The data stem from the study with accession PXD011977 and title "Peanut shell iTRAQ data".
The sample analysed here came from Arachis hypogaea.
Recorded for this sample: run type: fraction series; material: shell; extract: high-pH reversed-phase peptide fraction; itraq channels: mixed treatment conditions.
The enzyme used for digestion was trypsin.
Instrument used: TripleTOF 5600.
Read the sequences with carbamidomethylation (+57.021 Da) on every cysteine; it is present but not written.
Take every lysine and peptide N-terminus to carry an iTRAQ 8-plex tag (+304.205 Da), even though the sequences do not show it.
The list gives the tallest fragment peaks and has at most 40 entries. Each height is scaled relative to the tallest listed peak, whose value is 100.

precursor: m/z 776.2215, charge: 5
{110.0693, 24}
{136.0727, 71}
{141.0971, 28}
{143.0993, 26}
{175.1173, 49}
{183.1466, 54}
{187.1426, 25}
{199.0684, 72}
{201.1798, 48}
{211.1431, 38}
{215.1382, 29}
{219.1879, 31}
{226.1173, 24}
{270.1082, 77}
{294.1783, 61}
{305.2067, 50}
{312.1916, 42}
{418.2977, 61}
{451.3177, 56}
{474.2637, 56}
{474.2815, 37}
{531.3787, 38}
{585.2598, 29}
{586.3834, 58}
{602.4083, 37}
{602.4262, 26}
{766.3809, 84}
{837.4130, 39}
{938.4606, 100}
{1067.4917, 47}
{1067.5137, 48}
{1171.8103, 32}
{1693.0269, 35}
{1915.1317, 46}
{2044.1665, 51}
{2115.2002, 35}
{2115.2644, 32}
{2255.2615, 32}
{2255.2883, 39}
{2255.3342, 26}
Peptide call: LLAHKPQNLSFGEAASLPLTIETAYEGLER [90%]
Mods: only the fixed ones | Calculated monoisotopic mass: 3876.1247 Da | Precursor error: -13.8 ppm | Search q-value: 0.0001 | Neutral mass: 3876.071 Da
Interpreted peaks:
m/z 110.0693: Imm-H
m/z 175.1173: y1
m/z 183.1466: internal-LP-CO
m/z 187.1426: internal-LT-CO
m/z 211.1431: internal-LP
m/z 215.1382: internal-LT
m/z 226.1173: internal-PQ
m/z 294.1783: internal-PLT-H2O
m/z 312.1916: internal-PLT
m/z 418.2977: b1
m/z 474.2637: y4
m/z 531.3787: b2
m/z 586.3834: b5++
m/z 602.4262: b3
m/z 766.3809: y6
m/z 837.4130: y7
m/z 938.4606: y8
m/z 1067.4917: y9
m/z 1693.0269: b10-H2O
m/z 1915.1317: b12
m/z 2044.1665: b13
m/z 2115.2002: b14
m/z 2255.2883: b16-H2O